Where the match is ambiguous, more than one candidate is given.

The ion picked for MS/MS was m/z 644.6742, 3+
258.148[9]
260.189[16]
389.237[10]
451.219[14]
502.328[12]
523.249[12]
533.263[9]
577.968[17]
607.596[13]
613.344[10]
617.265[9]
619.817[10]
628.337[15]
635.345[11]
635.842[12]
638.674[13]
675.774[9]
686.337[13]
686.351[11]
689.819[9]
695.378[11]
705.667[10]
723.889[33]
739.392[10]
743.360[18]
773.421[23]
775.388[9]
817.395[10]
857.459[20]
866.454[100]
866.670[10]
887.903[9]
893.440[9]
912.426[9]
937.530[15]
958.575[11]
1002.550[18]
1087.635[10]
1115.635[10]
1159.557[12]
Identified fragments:
y3 +ELK	389.237
y4 +L	502.328
y9	1002.550
y10 +I	1115.635
y12²⁺ +HH	695.378
y13²⁺ +G	723.889
y14²⁺ +V	773.421
y16²⁺ +GE	866.454
b3 +SLG	258.148
b8	817.395
b10²⁺ +ID	523.249
y5-NH3	613.344
y16-H2O²⁺	857.459
p-H2O³⁺	638.674
Plausible peptides: {"SLGEVGHHIDLSGQLELK": "almost certain, 99%"}
Modifications: none
Calculated mass: 1931.0112 Da
Explained intensity: 49%
Bond coverage: 10 of 17
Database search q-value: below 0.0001
Protein match: Cullin-associated NEDD8-dissociated protein 1 (CAND1, Q86VP6)
Taxon: Homo sapiens
Order taken from the database: S1-L2, L11-Q14, E16-K18

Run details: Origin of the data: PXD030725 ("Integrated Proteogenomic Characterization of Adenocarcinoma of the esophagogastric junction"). Sampled organism(s): Homo sapiens. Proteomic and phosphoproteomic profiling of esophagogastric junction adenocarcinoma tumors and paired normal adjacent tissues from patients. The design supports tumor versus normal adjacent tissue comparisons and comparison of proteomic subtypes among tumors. For digestion, trypsin was used. Mass spectrometer used: autoflex.